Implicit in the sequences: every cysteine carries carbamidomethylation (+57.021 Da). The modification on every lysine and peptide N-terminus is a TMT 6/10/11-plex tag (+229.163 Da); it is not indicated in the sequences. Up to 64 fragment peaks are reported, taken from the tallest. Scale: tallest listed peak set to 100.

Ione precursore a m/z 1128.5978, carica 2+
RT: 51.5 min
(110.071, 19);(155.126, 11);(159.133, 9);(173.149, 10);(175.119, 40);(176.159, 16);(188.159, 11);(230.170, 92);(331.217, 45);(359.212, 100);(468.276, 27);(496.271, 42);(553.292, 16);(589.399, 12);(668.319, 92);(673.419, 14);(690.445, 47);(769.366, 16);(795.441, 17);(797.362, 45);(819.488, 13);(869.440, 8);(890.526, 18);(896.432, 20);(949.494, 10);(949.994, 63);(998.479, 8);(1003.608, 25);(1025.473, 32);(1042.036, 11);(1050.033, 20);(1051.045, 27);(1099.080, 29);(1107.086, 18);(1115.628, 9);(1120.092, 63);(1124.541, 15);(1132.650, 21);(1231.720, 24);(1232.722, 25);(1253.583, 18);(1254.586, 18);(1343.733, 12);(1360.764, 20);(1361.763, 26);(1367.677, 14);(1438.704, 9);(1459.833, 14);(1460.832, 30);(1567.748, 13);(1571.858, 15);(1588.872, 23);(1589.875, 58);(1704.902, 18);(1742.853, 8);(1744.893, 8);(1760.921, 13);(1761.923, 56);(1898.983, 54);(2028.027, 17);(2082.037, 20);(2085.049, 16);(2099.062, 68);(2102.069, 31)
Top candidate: EHGDEVEVELAETGKR [99%]
Mods: only the fixed ones
Formula: C90[13C]8H160N24[15N]2O34
Calculated mass: 2255.1799 Da
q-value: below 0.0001
Order not shown by the fragments: G14-K15
Ions assigned:
(110.071, 19) <immonium H>;(155.126, 11) <n/a>;(159.133, 9) <n/a>;(173.149, 10) <n/a>;(175.119, 40) <y1+>;(176.159, 16) <n/a>;(188.159, 11) <n/a>;(230.170, 92) <whole tag>;(331.217, 45) <a1+>;(359.212, 100) <b1+>;(468.276, 27) <a2+>;(496.271, 42) <b2+>;(553.292, 16) <b3+>;(589.399, 12) <y3+>;(668.319, 92) <b4+>;(673.419, 14) <y4-NH3+>;(690.445, 47) <y4+>;(769.366, 16) <a5+>;(795.441, 17) <n/a>;(797.362, 45) <b5+>;(819.488, 13) <y5+>;(869.440, 8) <n/a>;(890.526, 18) <y6+>;(896.432, 20) <b6+>;(949.494, 10) <y15++>;(949.994, 63) <n/a>;(998.479, 8) <n/a>;(1003.608, 25) <y7+>;(1025.473, 32) <b7+>;(1042.036, 11) <n/a>;(1050.033, 20) <n/a>;(1051.045, 27) <n/a>;(1099.080, 29) <n/a>;(1107.086, 18) <n/a>;(1115.628, 9) <y8-NH3+>;(1120.092, 63) <parent-NH3++>;(1124.541, 15) <b8+>;(1132.650, 21) <y8+>;(1231.720, 24) <y9+>;(1232.722, 25) <y9+ iso1>;(1253.583, 18) <b9+>;(1254.586, 18) <b9+ iso1>;(1343.733, 12) <y10-NH3+>;(1360.764, 20) <y10+>;(1361.763, 26) <y10+ iso1>;(1367.677, 14) <n/a>;(1438.704, 9) <n/a>;(1459.833, 14) <y11+>;(1460.832, 30) <n/a>;(1567.748, 13) <n/a>;(1571.858, 15) <y12-NH3+>;(1588.872, 23) <y12+>;(1589.875, 58) <n/a>;(1704.902, 18) <n/a>;(1742.853, 8) <n/a>;(1744.893, 8) <n/a>;(1760.921, 13) <y14+>;(1761.923, 56) <n/a>;(1898.983, 54) <n/a>;(2028.027, 17) <n/a>;(2082.037, 20) <n/a>;(2085.049, 16) <n/a>;(2099.062, 68) <n/a>;(2102.069, 31) <n/a>

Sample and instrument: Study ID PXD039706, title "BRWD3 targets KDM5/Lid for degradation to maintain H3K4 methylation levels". Sample: Drosophila melanogaster. The sample: material: embryos; time: 18-24 h after egg laying; extract: anti-HA immunoprecipitation; mixed conditions: BRWD3-HA IP and Oregon-R control IP, 3 replicates each. The digestion used trypsin. Instrument = Orbitrap Fusion; fragmentation = HCD.